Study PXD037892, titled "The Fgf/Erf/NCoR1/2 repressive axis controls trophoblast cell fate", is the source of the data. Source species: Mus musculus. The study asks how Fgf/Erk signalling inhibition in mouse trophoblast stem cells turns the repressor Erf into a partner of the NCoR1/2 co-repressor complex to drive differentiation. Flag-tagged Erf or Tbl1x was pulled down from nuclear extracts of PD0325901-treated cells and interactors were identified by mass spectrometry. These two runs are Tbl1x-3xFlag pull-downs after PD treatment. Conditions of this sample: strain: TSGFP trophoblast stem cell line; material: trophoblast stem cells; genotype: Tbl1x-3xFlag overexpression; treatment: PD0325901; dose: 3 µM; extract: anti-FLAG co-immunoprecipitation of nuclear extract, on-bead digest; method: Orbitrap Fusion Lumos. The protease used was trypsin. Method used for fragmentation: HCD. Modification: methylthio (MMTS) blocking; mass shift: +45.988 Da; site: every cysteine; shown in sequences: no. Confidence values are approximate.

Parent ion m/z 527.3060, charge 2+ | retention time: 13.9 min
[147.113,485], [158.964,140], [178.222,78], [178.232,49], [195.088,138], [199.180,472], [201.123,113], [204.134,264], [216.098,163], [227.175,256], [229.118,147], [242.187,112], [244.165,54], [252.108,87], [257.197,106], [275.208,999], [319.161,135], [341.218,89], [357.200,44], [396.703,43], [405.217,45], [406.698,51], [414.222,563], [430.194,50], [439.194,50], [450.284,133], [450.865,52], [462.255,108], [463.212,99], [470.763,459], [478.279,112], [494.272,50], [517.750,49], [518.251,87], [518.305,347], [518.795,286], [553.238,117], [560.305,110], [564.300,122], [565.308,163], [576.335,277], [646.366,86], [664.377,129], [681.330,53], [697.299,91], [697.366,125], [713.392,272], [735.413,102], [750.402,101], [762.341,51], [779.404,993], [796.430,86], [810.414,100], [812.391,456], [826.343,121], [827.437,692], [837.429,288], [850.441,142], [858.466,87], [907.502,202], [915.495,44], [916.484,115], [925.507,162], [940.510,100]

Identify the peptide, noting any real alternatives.
1. ILNHSVDKK | 99%

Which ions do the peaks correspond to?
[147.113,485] y1, [158.964,140] ?, [178.222,78] ?, [178.232,49] ?, [195.088,138] ?, [199.180,472] a2, [201.123,113] ?, [204.134,264] ?, [216.098,163] ?, [227.175,256] b2, [229.118,147] ?, [242.187,112] ?, [244.165,54] ?, [252.108,87] internal NH, [257.197,106] y2-H2O, [275.208,999] y2, [319.161,135] ?, [341.218,89] b3, [357.200,44] y6++, [396.703,43] ?, [405.217,45] y7-H2O++, [406.698,51] ?, [414.222,563] y7++, [430.194,50] ?, [439.194,50] internal HSVD, [450.284,133] a4, [450.865,52] ?, [462.255,108] y8-NH3++, [463.212,99] ?, [470.763,459] y8++, [478.279,112] b4, [494.272,50] ?, [517.750,49] ?, [518.251,87] ?, [518.305,347] parent-H2O++, [518.795,286] parent-NH3++, [553.238,117] ?, [560.305,110] ?, [564.300,122] ?, [565.308,163] b5, [576.335,277] y5, [646.366,86] b6-H2O, [664.377,129] b6, [681.330,53] ?, [697.299,91] ?, [697.366,125] ?, [713.392,272] y6, [735.413,102] ?, [750.402,101] ?, [762.341,51] ?, [779.404,993] b7, [796.430,86] ?, [810.414,100] y7-NH3, [812.391,456] ?, [826.343,121] ?, [827.437,692] y7, [837.429,288] ?, [850.441,142] ?, [858.466,87] ?, [907.502,202] b8, [915.495,44] ?, [916.484,115] ?, [925.507,162] ?, [940.510,100] ?